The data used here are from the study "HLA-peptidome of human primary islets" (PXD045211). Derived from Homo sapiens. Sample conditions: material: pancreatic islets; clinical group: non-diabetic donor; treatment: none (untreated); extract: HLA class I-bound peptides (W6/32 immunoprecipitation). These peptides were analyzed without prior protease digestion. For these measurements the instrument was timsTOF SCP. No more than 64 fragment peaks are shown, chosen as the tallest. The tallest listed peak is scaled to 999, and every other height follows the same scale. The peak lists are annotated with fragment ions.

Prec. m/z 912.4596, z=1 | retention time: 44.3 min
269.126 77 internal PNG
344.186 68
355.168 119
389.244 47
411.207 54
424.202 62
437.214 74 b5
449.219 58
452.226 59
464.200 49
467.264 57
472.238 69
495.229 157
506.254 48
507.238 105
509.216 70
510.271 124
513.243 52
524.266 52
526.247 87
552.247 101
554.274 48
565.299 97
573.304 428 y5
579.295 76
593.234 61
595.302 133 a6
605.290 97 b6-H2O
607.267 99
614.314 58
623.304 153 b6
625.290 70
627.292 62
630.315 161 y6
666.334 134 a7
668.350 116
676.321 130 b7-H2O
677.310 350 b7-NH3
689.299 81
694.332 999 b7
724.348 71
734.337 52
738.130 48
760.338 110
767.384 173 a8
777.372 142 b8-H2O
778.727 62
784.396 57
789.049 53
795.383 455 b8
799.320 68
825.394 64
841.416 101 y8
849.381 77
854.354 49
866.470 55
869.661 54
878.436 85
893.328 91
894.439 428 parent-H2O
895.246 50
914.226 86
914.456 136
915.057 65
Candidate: APNGPWATV
ID confidence: very high
Modifications: none
Formula: C42H61N11O12
Theoretical neutral mass: 911.4501 Da
Cleavages seen: 7 of 8
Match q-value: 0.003
Species: Homo sapiens
Neutral mass: 911.452 Da
Residues whose order the peaks leave open: P2-N3